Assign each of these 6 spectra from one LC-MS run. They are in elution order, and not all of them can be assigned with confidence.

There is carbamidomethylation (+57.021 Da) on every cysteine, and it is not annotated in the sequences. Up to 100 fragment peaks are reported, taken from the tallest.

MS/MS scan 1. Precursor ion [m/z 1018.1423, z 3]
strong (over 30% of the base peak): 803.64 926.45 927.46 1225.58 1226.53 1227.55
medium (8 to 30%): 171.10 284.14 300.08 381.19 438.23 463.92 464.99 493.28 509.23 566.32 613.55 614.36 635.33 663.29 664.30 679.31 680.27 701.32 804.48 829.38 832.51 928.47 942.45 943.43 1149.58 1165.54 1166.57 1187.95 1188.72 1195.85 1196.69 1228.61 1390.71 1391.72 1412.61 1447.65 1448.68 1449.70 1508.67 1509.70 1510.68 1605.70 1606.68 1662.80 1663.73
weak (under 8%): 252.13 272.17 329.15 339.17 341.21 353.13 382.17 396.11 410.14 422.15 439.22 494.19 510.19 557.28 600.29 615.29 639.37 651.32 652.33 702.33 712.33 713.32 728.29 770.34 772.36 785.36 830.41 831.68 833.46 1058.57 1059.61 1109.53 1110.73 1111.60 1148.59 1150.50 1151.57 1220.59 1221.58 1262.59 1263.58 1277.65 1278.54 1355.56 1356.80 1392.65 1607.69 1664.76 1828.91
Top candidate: GLP[Oxidation]GPPGAP[Oxidation]GPQGFQGPPGEP[Oxidation]GEPGASGPMGPR (moderate, 70%) / something unlisted (very low, 30%)
Precursor neutral mass: 3051.405 Da
Peak labels: b2 (171.10); y2 (272.17); b3 (284.14); y3 (329.15); b4 (341.21); b5 (438.23); b5 13C (439.22); y10++ (463.92); y5 (557.28); y13++ (613.55); a8 (635.33); b8 (663.29); b8 13C (664.30); y7 (701.32); y7 13C (702.33); y8 (772.36); y17++ (803.64); y9 (829.38); y9 13C (830.41); y10 (926.45); y10 13C (927.46); b12 (1058.57); y23++ (1110.73); y25++ (1195.85); y13 (1225.58); y13 13C (1226.53); b14 (1262.59); b14 13C (1263.58); y29++ (1356.80); b15 (1390.71); b16 (1447.65); y16 (1508.67); y16 13C (1509.70); y17 (1605.70); y18 (1662.80); y18 13C (1663.73)

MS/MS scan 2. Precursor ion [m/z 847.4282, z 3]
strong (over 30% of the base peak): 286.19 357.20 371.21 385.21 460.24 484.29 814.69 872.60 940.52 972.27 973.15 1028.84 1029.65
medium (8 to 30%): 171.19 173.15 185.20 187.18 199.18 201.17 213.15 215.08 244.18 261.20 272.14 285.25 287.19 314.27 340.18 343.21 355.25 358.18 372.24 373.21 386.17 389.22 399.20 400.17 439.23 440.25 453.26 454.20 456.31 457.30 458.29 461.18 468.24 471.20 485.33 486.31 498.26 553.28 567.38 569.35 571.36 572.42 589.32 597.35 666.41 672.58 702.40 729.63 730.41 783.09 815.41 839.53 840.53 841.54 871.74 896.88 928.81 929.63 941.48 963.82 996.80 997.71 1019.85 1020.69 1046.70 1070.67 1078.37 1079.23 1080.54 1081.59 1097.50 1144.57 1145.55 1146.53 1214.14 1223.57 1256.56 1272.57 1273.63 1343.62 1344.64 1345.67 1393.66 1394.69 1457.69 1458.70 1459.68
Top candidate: IGDVVLSIDGINAQ[Deamidated]GM[Oxidation]THLEAQNK (moderate, 70%) / IGDVVLSIDGIN[Deamidated]AQGM[Oxidation]THLEAQNK (very low, 20%) / something unlisted (very low, 10%)
Source protein: PDZ and LIM domain protein 5 (PDLIM5, Q96HC4); Precursor neutral mass: 2539.263 Da
Peak labels, taking the likeliest candidate: b2 (171.19); y2-NH3 (244.18); y2 (261.20); b3 (286.19); a4 (357.20); y3-H2O (371.21); b4 (385.21); b4 13C (386.17); y3 (389.22); a5 (456.31); y4 (460.24); y4 13C (461.18); b5 (484.29); a6 (569.35); y5-H2O (571.36); y5 (589.32); b6 (597.35); b7-H2O (666.41); y6 (702.40); y15++ (814.69); y7 (839.53); y16++ (872.60); y8 (940.52); y8 13C (941.48); y18++ (972.27); y19++ (1028.84); y10 (1144.57); y23++ (1214.14); y11-NH3 (1256.56); y11 (1273.63); y12 (1344.64); y12 13C (1345.67); y13 (1458.70); y13 13C (1459.68)

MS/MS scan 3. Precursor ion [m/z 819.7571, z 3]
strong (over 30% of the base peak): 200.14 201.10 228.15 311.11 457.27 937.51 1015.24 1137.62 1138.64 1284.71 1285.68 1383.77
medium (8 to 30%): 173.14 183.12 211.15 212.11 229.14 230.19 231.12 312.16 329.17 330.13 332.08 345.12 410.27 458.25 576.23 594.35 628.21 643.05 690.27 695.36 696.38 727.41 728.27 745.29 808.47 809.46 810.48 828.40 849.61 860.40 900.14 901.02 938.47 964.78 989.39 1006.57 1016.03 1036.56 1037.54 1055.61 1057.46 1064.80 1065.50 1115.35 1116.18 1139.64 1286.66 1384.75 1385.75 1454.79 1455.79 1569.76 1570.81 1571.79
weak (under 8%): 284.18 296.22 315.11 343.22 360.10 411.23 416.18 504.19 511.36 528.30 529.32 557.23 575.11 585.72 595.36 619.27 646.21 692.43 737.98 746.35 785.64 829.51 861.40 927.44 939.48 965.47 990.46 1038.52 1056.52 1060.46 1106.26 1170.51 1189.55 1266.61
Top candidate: NLTVTETQDAVFTVELTHPNVK via the M+1 peak (moderate, 65%) / NLTVTETQ[Deamidated]DAVFTVELTHPNVK (very low, 20%) / something unlisted (very low, 15%)
Source protein: Titin (TTN, Q8WZ42); Precursor neutral mass: 2456.249 Da (M+1 peak)
Peak labels, taking the likeliest candidate: a2 (200.14); b2-NH3 (211.15); b2 (228.15); b3-H2O (311.11); b3 (329.17); y3-NH3 (343.22); y3 (360.10); b4-H2O (410.27); y4 (457.27); y4 13C (458.25); b5-H2O (511.36); b5 (529.32); y5-H2O (576.23); y5 (594.35); y5 13C (595.36); y11++ (643.05); y12++ (692.43); y6 (695.36); y6 13C (696.38); y14++ (785.64); y7 (808.47); y7 13C (809.46); y15++ (849.61); y16++ (900.14); y8 (937.51); y8 13C (938.47); y17++ (964.78); y18++ (1015.24); y9 (1036.56); y9 13C (1037.54); y19-H2O++ or b10-H2O (1055.61); y19++ (1064.80); y20++ (1115.35); y10 (1137.62); y10 13C (1138.64); y11 (1284.71); y11 13C (1285.68); y12 (1383.77); y12 13C (1384.75); y13 (1454.79); y13 13C (1455.79); y14 (1569.76); y14 13C (1570.81)

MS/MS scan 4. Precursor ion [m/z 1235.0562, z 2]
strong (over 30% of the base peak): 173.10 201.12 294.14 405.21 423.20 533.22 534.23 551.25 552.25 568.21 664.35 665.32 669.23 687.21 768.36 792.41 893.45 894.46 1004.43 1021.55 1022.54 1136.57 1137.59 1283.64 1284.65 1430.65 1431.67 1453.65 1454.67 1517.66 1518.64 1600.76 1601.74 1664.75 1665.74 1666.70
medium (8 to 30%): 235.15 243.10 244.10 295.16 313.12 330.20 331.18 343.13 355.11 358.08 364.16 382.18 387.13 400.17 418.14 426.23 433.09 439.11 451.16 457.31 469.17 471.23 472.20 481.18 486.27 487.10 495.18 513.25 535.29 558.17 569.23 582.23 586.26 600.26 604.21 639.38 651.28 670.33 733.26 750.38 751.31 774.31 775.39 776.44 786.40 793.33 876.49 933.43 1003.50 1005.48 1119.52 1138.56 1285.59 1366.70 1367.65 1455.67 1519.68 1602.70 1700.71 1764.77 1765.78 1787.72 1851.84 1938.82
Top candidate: TVEGGSSSVFSM[Oxidation]FDQTQIQ[Deamidated]EFK (very low, 30%) / TVEGGSSSVFSM[Oxidation]FDQTQ[Deamidated]IQEFK (very low, 30%) / TVEGGSSSVFSM[Oxidation]FDQ[Deamidated]TQIQEFK (very low, 15%) / something unlisted (very low, 25%)
Precursor neutral mass: 2468.098 Da
Peak labels, taking the likeliest candidate: a2 (173.10); b2 (201.12); y2 (294.14); b3 (330.20); b4 (387.13); y3-H2O (405.21); y3 (423.20); b5-H2O (426.23); b6-H2O (513.25); y4-H2O (534.23); y4-H2O 13C (535.29); b7-H2O (600.26); b8-H2O (687.21); y6-H2O (775.39); b9-H2O (786.40); y7-H2O (876.49); y7 (894.46); b10-H2O (933.43); y8 (1022.54); y9-H2O (1119.52); y9 (1137.59); y9 13C (1138.56); y10 (1284.65); y10 13C (1285.59); y11 (1431.67); y12 (1518.64); y12 13C (1519.68); y13 (1665.74); y13 13C (1666.70); y14 (1764.77); y14 13C (1765.78); b17-NH3 (1787.72); y15 (1851.84); y16 (1938.82)

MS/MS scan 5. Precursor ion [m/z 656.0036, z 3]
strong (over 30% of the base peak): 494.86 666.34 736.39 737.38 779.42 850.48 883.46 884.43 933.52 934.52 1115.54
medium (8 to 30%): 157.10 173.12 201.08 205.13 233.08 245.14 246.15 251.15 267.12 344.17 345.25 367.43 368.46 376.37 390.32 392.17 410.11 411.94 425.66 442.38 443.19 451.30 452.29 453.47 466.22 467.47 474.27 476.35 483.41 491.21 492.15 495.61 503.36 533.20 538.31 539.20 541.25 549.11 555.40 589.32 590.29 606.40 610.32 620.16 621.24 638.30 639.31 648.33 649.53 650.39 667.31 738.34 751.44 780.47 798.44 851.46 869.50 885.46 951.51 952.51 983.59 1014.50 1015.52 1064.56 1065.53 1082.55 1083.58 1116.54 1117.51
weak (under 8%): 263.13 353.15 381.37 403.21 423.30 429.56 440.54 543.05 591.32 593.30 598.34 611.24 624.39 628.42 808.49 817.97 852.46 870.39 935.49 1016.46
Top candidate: SLLHSQLATMFFDEVVK via the M+1 peak (low, 55%) / something unlisted (low, 45%)
Precursor neutral mass: 1964.989 Da (M+1 peak)
Peak labels: a2 or y3++ (173.12); b2 (201.08); y2 (246.15); y3 (345.25); b7++ (390.32); a4 (423.30); b8++ (425.66); y7++ (442.38); b4 (451.30); y4 (474.27); b9++ (476.35); b5 (538.31); y5 (589.32); b6-H2O (648.33); y11++ (650.39); b6 (666.34); b6 13C (667.31); y6 (736.39); a7 (751.44); b7 (779.42); b7 13C (780.47); b8 (850.48); b8 13C (851.46); y7 (883.46); y7 13C (884.43); b9-H2O (933.52); b9-H2O 13C (934.52); b9 (951.51); b9 13C (952.51); y8 (1014.50); y8 13C (1015.52); b10-H2O (1064.56); b10-H2O 13C (1065.53); b10 (1082.55); b10 13C (1083.58); y9 (1115.54); y9 13C (1116.54)

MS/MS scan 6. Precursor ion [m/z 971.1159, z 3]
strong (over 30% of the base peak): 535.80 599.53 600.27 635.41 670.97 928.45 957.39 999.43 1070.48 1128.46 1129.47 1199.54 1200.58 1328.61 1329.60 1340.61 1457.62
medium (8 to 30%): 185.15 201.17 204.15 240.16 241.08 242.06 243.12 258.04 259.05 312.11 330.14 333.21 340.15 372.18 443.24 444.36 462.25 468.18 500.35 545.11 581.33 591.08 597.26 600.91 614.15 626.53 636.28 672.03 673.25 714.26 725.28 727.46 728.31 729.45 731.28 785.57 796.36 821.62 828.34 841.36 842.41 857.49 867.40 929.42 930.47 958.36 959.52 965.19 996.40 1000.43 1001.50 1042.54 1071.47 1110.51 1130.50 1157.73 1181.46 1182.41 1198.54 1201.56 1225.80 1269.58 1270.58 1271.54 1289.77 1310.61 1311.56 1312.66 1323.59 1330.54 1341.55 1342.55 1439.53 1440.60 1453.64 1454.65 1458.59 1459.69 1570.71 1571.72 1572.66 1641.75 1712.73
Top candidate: unidentified
Precursor neutral mass: 2910.326 Da

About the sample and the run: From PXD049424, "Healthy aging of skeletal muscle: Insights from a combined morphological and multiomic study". The specimen is from Homo sapiens. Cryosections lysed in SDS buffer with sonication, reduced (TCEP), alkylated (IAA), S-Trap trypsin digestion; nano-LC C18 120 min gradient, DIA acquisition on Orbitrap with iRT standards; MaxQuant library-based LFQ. Conditions of this sample: material: skeletal muscle biopsy; clinical group: healthy (no neuromuscular disorder); extract: whole tissue protein lysate, tryptic digest. Peptides were generated by digestion with trypsin. The fragmentation method was HCD, and the measurements were made on Orbitrap Fusion Lumos. Fragment masses are of low resolution, good to about 0.5 m/z.